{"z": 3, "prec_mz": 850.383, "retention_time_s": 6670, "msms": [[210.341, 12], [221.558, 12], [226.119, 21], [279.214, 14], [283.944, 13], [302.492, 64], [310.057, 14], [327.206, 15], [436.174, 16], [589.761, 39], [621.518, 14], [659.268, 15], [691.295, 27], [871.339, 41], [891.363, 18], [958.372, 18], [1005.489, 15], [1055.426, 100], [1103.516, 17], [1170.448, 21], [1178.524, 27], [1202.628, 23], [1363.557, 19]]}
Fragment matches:
y6(2+)	436.174
y4	659.268
y6	871.339
y7	958.372
y8	1055.426
y9	1170.448
Candidate: FNSPTTQDLVYIDPSPDYC[+119.0041]VR
Probability correct: 0.35
Observed mass: 2548.127 Da

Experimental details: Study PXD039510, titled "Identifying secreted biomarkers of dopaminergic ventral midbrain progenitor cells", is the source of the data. Organism: Homo sapiens. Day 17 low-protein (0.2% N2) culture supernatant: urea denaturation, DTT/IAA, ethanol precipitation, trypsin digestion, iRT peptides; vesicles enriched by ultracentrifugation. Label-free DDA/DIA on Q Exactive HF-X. The sample: method: label-free LC-MS/MS, Q Exactive HF-X. Proteolysis was carried out with trypsin. Spectra were acquired by HCD fragmentation.